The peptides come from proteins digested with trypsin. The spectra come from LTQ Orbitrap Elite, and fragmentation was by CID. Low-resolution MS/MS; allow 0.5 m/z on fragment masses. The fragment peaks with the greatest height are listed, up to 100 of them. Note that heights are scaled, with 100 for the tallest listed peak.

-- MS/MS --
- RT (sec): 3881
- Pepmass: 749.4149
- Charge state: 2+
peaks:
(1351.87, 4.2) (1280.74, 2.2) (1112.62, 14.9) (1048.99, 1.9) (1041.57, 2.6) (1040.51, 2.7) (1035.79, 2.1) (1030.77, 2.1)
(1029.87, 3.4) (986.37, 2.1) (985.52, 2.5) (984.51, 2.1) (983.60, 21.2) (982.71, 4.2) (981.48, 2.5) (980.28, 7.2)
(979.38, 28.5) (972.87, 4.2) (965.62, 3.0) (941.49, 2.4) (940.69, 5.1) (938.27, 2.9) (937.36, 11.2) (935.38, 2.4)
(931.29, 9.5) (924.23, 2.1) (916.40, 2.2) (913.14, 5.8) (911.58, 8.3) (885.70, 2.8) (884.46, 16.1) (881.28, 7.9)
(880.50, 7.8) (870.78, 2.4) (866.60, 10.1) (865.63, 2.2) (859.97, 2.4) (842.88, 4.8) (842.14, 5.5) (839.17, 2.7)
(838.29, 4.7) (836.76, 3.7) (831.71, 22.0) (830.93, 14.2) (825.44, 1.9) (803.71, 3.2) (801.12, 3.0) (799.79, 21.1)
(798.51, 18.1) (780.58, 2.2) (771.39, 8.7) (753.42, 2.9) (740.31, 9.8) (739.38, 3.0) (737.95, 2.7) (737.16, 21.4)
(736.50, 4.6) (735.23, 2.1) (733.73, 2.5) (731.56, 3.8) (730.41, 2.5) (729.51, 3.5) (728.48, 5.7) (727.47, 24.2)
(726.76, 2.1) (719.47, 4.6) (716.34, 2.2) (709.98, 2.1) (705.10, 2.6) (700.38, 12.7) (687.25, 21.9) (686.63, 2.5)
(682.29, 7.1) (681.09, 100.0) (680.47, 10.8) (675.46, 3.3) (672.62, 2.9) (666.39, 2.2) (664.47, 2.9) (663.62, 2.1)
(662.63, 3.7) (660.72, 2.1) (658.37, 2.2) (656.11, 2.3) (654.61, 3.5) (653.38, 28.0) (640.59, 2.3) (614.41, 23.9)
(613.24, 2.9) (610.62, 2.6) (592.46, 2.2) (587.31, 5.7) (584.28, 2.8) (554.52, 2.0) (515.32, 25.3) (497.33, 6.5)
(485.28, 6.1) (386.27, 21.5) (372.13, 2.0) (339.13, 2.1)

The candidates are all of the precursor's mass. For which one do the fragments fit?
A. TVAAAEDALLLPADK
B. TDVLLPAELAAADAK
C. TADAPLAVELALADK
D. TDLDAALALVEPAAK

D, which is TDLDAALALVEPAAK. Compare the matched b and y ions: 5 for A, 4 for B, 5 for C and 15 for D.

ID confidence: 99%
Peaks accounted for:
- 386.27: y4
- 497.33: y5-H2O
- 515.32: y5
- 587.31: b6
- 614.41: y6
- 700.38: b7
- 727.47: y7
- 728.48: y7 iso1
- 740.31: precursor-H2O++
- 753.42: b8-H2O
- 771.39: b8
- 780.58: y8-H2O
- 798.51: y8
- 866.60: b9-H2O
- 884.46: b9
- 911.58: y9
- 982.71: y10
- 983.60: b10
- 984.51: b10 iso1
- 1112.62: b11
- 1280.74: b13
- 1351.87: b14